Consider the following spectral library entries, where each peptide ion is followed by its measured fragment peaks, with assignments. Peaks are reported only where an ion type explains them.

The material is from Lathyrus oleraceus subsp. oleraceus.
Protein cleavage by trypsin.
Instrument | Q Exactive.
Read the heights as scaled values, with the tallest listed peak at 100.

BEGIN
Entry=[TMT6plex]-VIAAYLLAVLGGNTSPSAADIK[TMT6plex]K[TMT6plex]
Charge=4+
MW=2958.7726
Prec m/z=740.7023
- (1703.970,16) = y13
- (1646.940,7) = y12
- (1475.876,6) = y10
- (1374.834,14) = y9
- (1287.803,55) = y8
- (1269.790,2) = y8-H2O
- (1190.754,9) = y7
- (1103.719,3) = y6
- (1044.667,12) = b8
- (1032.688,8) = y5
- (973.630,21) = b7
- (961.644,6) = y4
- (909.031,2) = y14²⁺
- (860.544,100) = b6
- (846.619,24) = y3
- (843.978,3) = y13-NH3²⁺
- (832.551,3) = a6
- (795.470,1) = y11²⁺
- (747.460,95) = b5
- (733.536,5) = y2
- (719.466,3) = a5
- (584.397,34) = b4
- (552.364,2) = y6²⁺
- (513.361,10) = b3
- (442.323,6) = b2
- (442.193,2) = internal PSAAD
- (376.275,10) = y1
- (329.238,6) = b1
- (301.243,2) = a1
- (230.170,18) = tag ion
- (216.098,2) = internal NT
- (198.087,1) = internal NT-H2O
- (185.129,2) = internal IA
- (185.092,1) = internal SP
- (171.113,2) = internal AV
- (143.118,1) = internal AV-CO
- (136.075,13) = imm(Y)
END
Confidence: 0.99

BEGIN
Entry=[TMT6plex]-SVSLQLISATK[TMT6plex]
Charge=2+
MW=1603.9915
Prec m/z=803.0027
- (1604.997,63) = precursor
- (1288.806,3) = y10
- (1229.734,3) = b10
- (1189.740,6) = y9
- (1110.674,5) = b9-H2O
- (1102.700,5) = y8
- (1057.646,12) = b8
- (1039.634,7) = b8-H2O
- (989.618,13) = y7
- (972.594,7) = y7-NH3
- (970.614,32) = b7
- (953.591,2) = b7-NH3
- (942.621,3) = a7
- (861.560,22) = y6
- (857.529,52) = b6
- (840.508,3) = b6-NH3
- (829.533,9) = a6
- (794.494,3) = precursor-NH3²⁺
- (748.475,34) = y5
- (744.445,100) = b5
- (716.449,21) = a5
- (635.392,57) = y4
- (616.386,40) = b4
- (598.377,9) = b4-H2O
- (588.391,21) = a4
- (548.360,20) = y3
- (530.350,2) = y3-H2O
- (503.302,68) = b3
- (485.291,10) = b3-H2O
- (477.323,30) = y2
- (475.308,11) = a3
- (459.313,3) = y2-H2O
- (442.267,5) = internal SLQL
- (416.270,36) = b2
- (398.260,4) = b2-H2O
- (388.275,23) = a2
- (376.275,35) = y1
- (355.234,4) = internal LQL
- (329.181,9) = internal SLQ
- (317.202,51) = b1
- (289.207,16) = a1
- (242.149,8) = internal LQ
- (230.170,90) = tag ion
- (201.124,4) = internal SL
END
Confidence: 0.99

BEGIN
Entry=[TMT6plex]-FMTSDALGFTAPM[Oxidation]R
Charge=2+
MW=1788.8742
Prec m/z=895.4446
- (1349.652,20) = y13-CH4SO
- (1218.617,7) = y12-CH4SO
- (1199.604,7) = b9
- (1171.601,6) = a9
- (1052.531,13) = b8
- (995.511,17) = b7
- (915.504,43) = y9-CH4SO
- (882.423,38) = b6
- (811.386,59) = b5
- (731.385,6) = y7-CH4SO
- (696.355,5) = b4
- (609.327,9) = b3
- (581.332,5) = a3
- (508.278,22) = b2
- (480.285,10) = a2
- (426.246,6) = y4-CH4SO
- (402.179,4) = y3-NH3
- (377.238,34) = b1
- (355.208,13) = y3-CH4SO
- (349.243,25) = a1
- (230.170,100) = tag ion
- (175.119,24) = y1
- (158.092,7) = y1-NH3
- (120.081,17) = imm(F)
END
Confidence: 0.99

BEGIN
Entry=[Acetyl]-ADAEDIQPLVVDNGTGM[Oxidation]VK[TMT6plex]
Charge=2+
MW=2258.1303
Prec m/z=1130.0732
- (1410.819,13) = y12-CH4SO
- (1200.671,4) = y10-CH4SO
- (1165.614,3) = y9
- (1101.612,25) = y9-CH4SO
- (1002.540,22) = y8-CH4SO
- (951.510,3) = y7
- (887.517,24) = y7-CH4SO
- (837.470,4) = y6
- (773.471,17) = y6-CH4SO
- (716.453,5) = y5-CH4SO
- (679.401,4) = y4
- (615.403,25) = y4-CH4SO
- (558.380,8) = y3-CH4SO
- (544.190,20) = b5
- (526.179,3) = b5-H2O
- (475.345,19) = y2
- (431.141,58) = internal DAED
- (429.162,30) = b4
- (411.151,4) = b4-H2O
- (376.275,36) = y1
- (359.249,3) = y1-NH3
- (339.203,5) = internal IQP
- (316.114,57) = internal DAE
- (310.212,14) = internal PLV
- (300.119,100) = b3
- (298.103,14) = internal DAE-H2O
- (272.124,41) = a3
- (230.170,21) = tag ion
- (229.082,55) = b2
- (201.087,15) = a2
- (114.055,8) = b1
END
Confidence: 0.99

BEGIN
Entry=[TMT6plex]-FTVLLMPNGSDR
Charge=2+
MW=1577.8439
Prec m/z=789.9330
- (1578.848,28) = precursor
- (1202.620,29) = y11
- (1101.573,13) = y10
- (1002.503,19) = y9
- (934.562,5) = b6
- (889.420,18) = y8
- (803.523,41) = b5
- (776.333,12) = y7
- (775.529,4) = a5
- (690.438,83) = b4
- (645.295,23) = y6
- (628.267,21) = y6-NH3
- (577.354,55) = b3
- (559.343,9) = b3-H2O
- (549.360,13) = a3
- (531.216,7) = y5-NH3
- (478.286,45) = b2
- (471.183,12) = internal PNGSD
- (460.277,9) = b2-H2O
- (450.291,11) = a2
- (434.199,5) = y4
- (377.238,30) = b1
- (356.156,4) = internal PNGS
- (349.243,24) = a1
- (314.207,7) = internal TVL
- (273.120,5) = y2-NH3
- (269.124,9) = internal PNG
- (230.170,100) = tag ion
- (175.119,51) = y1
- (158.092,8) = y1-NH3
- (120.081,6) = imm(F)
- (112.087,6) = imm(R-NH3)
END
Confidence: 0.99